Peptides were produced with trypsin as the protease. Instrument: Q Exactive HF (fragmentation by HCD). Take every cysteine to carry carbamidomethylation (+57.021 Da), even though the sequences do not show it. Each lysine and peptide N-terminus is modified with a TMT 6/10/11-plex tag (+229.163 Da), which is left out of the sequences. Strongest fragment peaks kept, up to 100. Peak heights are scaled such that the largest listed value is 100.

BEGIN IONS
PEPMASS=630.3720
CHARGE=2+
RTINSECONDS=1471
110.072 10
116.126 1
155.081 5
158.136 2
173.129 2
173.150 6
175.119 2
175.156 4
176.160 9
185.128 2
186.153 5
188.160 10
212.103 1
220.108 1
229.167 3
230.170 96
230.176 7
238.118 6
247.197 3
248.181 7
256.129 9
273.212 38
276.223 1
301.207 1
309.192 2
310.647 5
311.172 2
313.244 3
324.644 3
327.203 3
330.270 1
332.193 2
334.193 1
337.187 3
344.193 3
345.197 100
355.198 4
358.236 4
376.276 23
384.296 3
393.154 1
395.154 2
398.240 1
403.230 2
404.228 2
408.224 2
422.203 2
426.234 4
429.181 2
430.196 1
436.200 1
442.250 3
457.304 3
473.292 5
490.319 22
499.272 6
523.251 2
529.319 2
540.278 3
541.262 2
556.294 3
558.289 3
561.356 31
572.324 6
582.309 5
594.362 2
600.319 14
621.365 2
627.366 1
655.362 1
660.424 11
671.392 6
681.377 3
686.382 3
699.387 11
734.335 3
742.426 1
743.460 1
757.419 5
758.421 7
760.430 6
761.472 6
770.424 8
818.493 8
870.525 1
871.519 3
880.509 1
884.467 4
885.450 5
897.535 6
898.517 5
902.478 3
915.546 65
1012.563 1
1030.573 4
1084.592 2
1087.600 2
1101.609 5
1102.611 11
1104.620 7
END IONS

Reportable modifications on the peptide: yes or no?
No, nothing to report.

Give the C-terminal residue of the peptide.
Lysine, symbol K.

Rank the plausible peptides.
DPGTVANK
ID confidence: 99%
Close rivals: none

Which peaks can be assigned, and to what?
{"int PG": 155.081, "tag ion": 230.170, "int PGT-H2O": 238.118, "int PGT": 256.129, "b1": 345.197, "int PGTV": 355.198, "y1": 376.276, "int PGTVA": 426.234, "b2": 442.250, "y2-NH3": 473.292, "y2": 490.319, "b3": 499.272, "int PGTVAN": 540.278, "y3": 561.356, "a4": 572.324, "b4-H2O": 582.309, "b4": 600.319, "prec-H2O²⁺": 621.365, "y4": 660.424, "a5": 671.392, "b5-H2O": 681.377, "b5": 699.387, "a6": 742.426, "y5-H2O": 743.460, "y5": 761.472, "b6": 770.424, "y6": 818.493, "b7": 884.467, "y7-H2O": 897.535, "y7-NH3": 898.517, "y7": 915.546}

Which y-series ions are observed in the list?
y1, y2, y3, y4, y5, y6 and y7.